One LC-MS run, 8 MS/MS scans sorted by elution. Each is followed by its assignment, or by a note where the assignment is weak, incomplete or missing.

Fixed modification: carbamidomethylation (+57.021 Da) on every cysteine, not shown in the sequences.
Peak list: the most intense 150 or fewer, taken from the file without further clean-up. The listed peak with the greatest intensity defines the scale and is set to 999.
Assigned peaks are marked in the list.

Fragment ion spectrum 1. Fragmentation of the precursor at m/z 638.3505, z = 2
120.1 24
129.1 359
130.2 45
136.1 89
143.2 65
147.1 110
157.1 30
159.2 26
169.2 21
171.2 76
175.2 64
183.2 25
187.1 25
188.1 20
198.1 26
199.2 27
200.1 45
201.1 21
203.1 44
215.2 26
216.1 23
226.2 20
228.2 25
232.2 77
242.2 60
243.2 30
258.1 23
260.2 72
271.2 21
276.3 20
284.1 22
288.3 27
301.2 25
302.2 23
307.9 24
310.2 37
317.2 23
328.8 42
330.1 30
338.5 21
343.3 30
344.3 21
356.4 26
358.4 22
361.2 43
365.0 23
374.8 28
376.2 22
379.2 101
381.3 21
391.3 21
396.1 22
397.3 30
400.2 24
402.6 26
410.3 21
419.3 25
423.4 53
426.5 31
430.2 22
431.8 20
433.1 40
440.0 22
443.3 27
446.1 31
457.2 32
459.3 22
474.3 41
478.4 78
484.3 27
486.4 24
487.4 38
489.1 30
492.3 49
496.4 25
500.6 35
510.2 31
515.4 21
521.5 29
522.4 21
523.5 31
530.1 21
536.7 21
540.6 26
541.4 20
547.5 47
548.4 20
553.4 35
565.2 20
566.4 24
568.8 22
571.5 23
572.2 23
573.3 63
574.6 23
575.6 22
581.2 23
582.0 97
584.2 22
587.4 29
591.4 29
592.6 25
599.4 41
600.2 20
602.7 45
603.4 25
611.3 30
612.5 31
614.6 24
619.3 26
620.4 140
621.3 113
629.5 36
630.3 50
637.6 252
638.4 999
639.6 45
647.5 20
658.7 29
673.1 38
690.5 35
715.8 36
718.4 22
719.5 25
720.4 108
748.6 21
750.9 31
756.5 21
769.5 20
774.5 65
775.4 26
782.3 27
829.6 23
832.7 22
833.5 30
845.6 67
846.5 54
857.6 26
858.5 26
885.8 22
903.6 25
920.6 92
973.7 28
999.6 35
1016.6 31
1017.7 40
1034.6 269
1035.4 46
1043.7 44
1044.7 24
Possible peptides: no confident match

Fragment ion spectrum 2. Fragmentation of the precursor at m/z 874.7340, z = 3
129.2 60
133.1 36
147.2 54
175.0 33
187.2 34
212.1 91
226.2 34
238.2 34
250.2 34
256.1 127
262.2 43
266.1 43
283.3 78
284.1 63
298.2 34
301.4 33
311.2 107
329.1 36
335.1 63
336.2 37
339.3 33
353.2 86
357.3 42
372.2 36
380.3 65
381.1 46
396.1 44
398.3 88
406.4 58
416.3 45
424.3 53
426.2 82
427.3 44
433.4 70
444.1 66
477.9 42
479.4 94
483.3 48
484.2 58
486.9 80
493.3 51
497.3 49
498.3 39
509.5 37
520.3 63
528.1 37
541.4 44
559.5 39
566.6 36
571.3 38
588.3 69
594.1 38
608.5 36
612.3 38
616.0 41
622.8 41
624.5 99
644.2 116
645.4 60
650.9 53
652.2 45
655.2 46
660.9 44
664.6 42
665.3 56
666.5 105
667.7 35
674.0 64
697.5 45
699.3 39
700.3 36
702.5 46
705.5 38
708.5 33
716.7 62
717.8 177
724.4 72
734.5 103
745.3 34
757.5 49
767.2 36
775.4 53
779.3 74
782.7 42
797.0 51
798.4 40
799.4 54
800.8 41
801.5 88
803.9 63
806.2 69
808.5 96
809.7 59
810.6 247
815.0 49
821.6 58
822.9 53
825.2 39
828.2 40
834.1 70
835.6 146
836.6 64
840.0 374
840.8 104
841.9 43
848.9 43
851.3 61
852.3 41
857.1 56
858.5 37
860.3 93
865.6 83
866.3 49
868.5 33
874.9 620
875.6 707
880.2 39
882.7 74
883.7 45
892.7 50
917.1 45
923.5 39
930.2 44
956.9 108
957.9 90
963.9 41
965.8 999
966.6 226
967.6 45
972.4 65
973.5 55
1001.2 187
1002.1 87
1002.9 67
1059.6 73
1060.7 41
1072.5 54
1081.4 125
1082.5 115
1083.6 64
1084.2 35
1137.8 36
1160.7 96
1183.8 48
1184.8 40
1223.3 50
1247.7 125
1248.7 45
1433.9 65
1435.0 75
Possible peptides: unknown

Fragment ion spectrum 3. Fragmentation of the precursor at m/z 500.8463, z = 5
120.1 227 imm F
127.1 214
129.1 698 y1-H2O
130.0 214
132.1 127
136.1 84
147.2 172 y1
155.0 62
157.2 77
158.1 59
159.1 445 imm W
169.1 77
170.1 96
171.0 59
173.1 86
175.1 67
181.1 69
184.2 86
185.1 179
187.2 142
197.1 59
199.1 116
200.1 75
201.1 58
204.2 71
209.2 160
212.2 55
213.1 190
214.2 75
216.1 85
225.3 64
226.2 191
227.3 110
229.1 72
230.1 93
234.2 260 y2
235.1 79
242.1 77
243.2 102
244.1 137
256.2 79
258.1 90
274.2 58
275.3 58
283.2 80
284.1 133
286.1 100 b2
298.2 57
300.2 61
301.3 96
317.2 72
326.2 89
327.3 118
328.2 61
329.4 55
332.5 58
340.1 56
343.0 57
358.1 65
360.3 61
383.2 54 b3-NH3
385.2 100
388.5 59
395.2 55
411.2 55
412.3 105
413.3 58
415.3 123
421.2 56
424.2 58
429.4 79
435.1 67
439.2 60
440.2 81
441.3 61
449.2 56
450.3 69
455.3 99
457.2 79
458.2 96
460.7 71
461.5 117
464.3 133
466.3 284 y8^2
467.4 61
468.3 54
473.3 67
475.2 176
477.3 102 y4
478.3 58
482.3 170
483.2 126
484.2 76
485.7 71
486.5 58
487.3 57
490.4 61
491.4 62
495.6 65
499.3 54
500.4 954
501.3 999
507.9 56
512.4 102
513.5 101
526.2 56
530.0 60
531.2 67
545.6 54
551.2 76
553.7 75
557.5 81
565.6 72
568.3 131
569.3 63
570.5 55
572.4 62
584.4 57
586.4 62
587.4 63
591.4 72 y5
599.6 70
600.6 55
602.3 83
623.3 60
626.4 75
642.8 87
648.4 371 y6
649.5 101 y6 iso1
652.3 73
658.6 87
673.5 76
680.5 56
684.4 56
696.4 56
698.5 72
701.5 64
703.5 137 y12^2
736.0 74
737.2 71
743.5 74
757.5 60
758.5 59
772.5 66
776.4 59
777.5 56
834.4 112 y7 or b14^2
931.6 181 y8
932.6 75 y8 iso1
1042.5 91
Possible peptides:
#1 VWNKPNNNKPDFDPWGNKDSK	99%
Modifications: none
Elemental formula: C112H162N32O34
Source protein: Protein HflK (hflK, P57631)

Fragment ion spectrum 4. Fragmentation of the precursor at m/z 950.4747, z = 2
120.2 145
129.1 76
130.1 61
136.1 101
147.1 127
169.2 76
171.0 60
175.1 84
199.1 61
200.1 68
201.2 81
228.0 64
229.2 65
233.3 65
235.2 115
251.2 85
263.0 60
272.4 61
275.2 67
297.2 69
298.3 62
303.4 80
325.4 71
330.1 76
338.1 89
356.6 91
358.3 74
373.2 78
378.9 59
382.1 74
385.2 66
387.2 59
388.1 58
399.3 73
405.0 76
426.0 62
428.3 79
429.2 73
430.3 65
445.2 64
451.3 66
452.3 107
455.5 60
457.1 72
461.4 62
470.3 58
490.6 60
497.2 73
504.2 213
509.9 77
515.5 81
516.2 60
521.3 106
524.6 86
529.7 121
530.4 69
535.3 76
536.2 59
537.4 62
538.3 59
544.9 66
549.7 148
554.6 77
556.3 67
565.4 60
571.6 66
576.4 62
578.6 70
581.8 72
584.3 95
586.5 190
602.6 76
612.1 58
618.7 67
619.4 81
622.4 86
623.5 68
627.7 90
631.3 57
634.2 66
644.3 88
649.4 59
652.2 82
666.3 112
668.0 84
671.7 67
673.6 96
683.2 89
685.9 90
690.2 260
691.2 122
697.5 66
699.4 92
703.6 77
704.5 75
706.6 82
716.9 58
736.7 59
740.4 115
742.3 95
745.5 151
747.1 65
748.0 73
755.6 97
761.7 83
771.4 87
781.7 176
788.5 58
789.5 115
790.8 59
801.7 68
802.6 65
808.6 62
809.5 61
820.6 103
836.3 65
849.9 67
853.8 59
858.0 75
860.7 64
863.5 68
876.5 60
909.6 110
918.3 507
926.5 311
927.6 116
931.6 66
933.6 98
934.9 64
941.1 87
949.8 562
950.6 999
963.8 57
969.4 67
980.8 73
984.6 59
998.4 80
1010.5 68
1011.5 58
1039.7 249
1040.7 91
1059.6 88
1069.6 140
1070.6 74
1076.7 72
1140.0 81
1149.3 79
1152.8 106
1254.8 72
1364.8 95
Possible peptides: no peptide assigned

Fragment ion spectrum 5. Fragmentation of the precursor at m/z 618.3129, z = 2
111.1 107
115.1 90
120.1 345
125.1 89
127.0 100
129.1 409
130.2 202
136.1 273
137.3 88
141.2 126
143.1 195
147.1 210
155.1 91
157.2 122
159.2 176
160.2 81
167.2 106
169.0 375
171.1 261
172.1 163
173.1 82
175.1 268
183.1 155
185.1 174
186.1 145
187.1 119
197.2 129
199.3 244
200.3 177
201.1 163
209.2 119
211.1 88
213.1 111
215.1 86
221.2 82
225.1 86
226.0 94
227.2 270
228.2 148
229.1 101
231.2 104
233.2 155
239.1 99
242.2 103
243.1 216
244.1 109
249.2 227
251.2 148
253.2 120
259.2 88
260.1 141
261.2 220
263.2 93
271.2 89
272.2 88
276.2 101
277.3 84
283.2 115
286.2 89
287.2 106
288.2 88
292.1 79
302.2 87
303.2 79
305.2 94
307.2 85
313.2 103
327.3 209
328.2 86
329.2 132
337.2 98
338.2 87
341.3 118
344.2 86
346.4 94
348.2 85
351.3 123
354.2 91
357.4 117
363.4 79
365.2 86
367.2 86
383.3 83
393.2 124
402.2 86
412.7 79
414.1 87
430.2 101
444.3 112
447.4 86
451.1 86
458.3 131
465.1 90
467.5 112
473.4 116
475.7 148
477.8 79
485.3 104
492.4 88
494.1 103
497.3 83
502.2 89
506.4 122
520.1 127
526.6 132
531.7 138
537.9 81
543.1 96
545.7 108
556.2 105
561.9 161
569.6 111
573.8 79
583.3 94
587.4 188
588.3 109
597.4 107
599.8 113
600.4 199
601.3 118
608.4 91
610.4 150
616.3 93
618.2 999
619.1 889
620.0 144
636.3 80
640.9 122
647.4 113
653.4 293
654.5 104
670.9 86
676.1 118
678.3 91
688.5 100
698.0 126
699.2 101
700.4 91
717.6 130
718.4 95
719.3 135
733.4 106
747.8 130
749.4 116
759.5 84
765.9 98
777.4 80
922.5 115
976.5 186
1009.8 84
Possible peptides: not identified

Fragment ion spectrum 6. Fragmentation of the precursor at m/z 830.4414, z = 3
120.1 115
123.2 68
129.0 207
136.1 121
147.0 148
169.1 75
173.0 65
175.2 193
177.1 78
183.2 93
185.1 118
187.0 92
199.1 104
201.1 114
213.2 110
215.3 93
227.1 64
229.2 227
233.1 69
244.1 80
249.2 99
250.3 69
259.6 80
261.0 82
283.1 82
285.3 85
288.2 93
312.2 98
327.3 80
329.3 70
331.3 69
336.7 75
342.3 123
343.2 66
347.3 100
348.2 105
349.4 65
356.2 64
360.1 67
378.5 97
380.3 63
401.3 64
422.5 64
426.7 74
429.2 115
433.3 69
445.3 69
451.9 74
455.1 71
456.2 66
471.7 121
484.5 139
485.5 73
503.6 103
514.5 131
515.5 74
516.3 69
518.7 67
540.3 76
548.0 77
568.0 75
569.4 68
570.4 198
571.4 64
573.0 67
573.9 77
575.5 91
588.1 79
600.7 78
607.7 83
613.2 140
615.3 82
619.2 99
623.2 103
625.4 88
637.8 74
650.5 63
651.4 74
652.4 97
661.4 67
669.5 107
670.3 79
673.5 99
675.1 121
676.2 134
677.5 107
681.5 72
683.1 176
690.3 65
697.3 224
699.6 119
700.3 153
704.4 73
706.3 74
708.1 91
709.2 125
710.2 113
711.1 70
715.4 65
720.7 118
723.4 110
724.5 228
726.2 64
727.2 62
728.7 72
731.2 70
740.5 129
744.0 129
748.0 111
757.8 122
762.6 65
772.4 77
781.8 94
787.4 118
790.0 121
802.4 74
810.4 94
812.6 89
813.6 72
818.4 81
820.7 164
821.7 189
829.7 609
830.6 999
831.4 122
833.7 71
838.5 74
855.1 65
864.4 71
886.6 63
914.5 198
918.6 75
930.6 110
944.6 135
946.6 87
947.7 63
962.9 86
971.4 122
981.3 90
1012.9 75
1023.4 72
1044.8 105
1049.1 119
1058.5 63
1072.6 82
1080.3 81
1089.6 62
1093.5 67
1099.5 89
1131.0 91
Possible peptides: none found

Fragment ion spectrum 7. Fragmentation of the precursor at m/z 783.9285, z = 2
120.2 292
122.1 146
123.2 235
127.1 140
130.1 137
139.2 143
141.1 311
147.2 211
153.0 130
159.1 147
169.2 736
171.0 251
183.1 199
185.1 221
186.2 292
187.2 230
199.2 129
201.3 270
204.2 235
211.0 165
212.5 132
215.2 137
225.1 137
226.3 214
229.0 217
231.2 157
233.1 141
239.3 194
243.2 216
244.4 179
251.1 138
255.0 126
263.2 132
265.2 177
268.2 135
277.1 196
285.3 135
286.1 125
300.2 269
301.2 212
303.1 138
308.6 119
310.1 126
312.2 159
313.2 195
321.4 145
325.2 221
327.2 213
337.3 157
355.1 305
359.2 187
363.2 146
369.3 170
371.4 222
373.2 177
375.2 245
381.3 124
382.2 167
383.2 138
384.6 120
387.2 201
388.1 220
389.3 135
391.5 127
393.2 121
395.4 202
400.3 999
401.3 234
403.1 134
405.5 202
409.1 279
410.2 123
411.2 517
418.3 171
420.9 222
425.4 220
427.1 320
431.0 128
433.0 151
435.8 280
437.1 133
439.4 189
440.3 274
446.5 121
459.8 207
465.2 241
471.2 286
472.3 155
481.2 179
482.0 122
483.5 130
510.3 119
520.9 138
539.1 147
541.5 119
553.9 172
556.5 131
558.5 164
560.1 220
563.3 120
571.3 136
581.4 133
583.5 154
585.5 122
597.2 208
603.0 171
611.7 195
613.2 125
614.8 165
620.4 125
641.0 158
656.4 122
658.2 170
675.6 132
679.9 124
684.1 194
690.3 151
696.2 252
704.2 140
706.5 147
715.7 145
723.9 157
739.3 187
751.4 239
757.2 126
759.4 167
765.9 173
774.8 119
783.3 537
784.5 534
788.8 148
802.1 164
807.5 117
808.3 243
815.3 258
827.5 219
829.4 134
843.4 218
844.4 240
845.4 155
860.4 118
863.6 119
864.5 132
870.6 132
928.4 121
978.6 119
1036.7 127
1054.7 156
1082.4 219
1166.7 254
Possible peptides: unknown

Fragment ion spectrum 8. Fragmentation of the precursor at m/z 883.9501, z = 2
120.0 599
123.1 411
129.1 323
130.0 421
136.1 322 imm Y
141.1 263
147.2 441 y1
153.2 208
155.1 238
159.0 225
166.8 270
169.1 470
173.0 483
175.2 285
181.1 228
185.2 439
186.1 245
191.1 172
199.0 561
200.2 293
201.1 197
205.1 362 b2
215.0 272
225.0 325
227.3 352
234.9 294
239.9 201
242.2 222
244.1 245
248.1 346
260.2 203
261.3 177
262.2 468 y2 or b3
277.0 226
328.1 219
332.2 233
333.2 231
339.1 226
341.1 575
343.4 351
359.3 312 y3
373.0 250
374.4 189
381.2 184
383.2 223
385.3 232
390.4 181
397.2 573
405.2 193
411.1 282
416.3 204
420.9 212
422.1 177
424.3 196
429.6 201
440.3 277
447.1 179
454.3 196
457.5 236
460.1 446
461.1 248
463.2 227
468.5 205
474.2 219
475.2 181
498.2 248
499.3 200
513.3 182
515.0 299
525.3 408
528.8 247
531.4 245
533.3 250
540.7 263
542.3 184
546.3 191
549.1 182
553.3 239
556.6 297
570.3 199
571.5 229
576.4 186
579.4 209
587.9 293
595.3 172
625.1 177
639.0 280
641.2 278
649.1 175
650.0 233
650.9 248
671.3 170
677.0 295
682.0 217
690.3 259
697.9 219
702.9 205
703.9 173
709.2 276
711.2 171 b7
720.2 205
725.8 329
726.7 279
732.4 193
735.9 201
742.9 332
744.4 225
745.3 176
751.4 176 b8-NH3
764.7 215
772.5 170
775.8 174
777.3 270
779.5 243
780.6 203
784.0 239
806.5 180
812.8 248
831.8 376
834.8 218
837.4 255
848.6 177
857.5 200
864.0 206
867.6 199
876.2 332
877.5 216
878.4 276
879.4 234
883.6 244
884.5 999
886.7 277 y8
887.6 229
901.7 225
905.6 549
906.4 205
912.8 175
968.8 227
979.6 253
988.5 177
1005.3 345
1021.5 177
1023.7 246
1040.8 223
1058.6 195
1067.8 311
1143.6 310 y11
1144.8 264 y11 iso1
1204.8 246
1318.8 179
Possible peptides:
#1 FGGYAQSGLLAEITPDK	35%

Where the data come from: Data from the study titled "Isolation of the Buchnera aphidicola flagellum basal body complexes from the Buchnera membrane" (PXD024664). Sample from Buchnera aphidicola str. APS (Acyrthosiphon pisum). Digestion enzyme: trypsin. Spectrometer: Orbitrap Fusion. Fragment m/z values are accurate only to about 0.5.